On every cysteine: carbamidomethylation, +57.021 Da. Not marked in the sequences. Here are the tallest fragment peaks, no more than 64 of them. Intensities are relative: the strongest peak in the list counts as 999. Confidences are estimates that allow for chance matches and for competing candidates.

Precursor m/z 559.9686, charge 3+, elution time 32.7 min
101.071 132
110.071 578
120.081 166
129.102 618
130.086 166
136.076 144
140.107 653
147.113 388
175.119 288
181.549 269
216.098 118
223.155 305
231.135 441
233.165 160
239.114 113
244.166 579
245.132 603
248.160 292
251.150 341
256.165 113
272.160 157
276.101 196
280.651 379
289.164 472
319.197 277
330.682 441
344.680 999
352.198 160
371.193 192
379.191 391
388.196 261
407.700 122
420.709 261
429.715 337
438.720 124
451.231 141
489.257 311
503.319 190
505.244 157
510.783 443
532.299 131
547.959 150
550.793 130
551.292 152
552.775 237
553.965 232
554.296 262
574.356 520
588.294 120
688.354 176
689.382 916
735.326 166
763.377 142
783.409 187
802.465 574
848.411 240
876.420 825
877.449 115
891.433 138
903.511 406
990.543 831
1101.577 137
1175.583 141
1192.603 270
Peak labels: y1 = 147.113 | y2 = 248.160 | y3 = 319.197 | y4 = 503.319 | y5 = 574.356 | y6 = 689.382 | y7 = 802.465 | y8 = 903.511 | y9 = 990.543 | b2 = 251.150 | b3 = 352.198 | b4 = 489.257 | b4²⁺ = 245.132 | b5²⁺ = 280.651 | b6 = 688.354 | b6²⁺ = 344.680 | b7²⁺ = 388.196 | b8²⁺ = 438.720 | b10²⁺ = 552.775 | b11 = 1175.583 | b11²⁺ = 588.294 | y1-H2O = 129.102 | y1-NH3 = 130.086 | y2-NH3 = 231.135 | y10-NH3 = 1101.577 | y10-NH3²⁺ = 551.292 | b7-H2O²⁺ = 379.191 | b8-H2O²⁺ = 429.715 | a2 = 223.155 | precursor-H2O³⁺ = 553.965 | precursor-NH3³⁺ = 554.296 | internal QS = 216.098 | internal TH = 239.114 | internal AK[Propionyl] = 256.165 | internal DAK[Propionyl] = 371.193 | imm. Q = 101.071 | imm. H = 110.071
Call: HLTHAQSTLDAK[Propionyl]ATK
Assignment confidence: 0.90
Modified residues: propionylation on K12
Chemical formula: C72H120N22O24
Mass error: -0.4 ppm
Intensity explained: 64%
Bonds covered: 13 of 14
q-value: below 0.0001
Stretches of unproven order: H1-L2

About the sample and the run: Species in the dataset: Escherichia coli and Homo sapiens. Experimental condition: strain: A549; material: cells; treatment: 4% formaldehyde fixation; dose: 1 mM labeling reagent; time: 30 min labeling; medium: Ham's F-12K with 10% FBS. Protease: trypsin. MS2 spectra: HCD, acquired on Orbitrap Eclipse.